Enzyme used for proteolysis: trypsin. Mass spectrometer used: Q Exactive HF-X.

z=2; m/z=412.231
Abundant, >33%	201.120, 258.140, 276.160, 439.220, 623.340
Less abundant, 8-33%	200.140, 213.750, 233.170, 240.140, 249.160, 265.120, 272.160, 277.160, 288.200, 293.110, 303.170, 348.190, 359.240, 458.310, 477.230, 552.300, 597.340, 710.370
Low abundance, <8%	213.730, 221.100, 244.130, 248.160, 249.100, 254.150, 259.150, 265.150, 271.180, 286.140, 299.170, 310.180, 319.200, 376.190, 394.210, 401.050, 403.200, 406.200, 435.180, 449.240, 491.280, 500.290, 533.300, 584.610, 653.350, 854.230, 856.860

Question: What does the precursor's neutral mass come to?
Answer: First m/z − 1.00728, then × 2: 822.447 Da.

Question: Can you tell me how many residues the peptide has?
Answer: 7 residues.

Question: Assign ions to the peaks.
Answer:
ion	m/z
y2	276.16
y3	439.22
y4	552.30
y5	623.34
b2	201.12
b3	272.16
y2-H2O	258.14
y5-H2O++	303.17
b3-H2O	254.15
int(ALY)	348.19
int(LYE)	406.20

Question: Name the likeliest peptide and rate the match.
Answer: SLALYEK
Probability correct: 90%

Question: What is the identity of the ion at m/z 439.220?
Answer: The peak at m/z 439.220 is assigned to y3, which represents the last 3 residues (YEK), charge 1+.

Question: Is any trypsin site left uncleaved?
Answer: No site was missed.

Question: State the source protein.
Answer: ATP synthase F(1) complex subunit gamma, mitochondrial (Atp5f1c, P35435), residues 48 to 54; number of other genes with the same peptide: 1.